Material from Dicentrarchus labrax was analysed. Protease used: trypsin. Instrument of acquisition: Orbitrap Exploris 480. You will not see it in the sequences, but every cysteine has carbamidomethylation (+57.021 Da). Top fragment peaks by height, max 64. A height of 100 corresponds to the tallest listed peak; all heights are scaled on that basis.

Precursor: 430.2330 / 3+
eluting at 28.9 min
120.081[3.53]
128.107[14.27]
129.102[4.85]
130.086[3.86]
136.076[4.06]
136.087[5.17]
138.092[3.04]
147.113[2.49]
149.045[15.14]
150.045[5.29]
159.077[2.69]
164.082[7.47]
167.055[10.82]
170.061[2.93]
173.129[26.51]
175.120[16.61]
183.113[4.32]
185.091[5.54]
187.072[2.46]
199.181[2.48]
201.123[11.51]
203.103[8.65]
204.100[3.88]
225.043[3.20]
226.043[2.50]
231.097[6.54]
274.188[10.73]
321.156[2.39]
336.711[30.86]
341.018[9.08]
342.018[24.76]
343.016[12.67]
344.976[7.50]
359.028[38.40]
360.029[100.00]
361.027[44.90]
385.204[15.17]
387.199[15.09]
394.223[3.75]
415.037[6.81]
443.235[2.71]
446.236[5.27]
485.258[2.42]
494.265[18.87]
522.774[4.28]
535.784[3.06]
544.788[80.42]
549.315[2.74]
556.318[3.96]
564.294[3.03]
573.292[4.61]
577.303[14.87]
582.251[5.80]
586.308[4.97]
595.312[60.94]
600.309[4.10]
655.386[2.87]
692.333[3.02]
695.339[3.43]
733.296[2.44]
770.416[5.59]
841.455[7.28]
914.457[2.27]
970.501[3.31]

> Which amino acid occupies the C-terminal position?
Residue: arginine (R).

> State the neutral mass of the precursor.
1287.677 Da [(m/z − 1.00728) × 3].

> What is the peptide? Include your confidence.
1. VTTEADVLRER	99%

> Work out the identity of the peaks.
{"173.129": "a2", "175.120": "y1", "183.113": "b2-H2O", "201.123": "b2", "336.711": "y5(2+)", "394.223": "y6(2+)", "443.235": "y3-NH3", "485.258": "y8-H2O(2+)", "494.265": "y8(2+)", "535.784": "y9-H2O(2+)", "544.788": "y9(2+)", "556.318": "y4-NH3", "586.308": "y10-H2O(2+)", "595.312": "y10(2+)", "655.386": "y5-NH3", "770.416": "y6-NH3", "841.455": "y7-NH3", "970.501": "y8-NH3"}

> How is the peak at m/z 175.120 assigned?
The ion observed at m/z 175.120 is y1. It represents the last residue (R), charge 1+.

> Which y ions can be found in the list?
y1, y5, y6, y8, y9 and y10.

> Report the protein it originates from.
Apolipoprotein A-IV (A0A8C4DD04), residues 127 to 137; number of other genes with the same peptide: 1.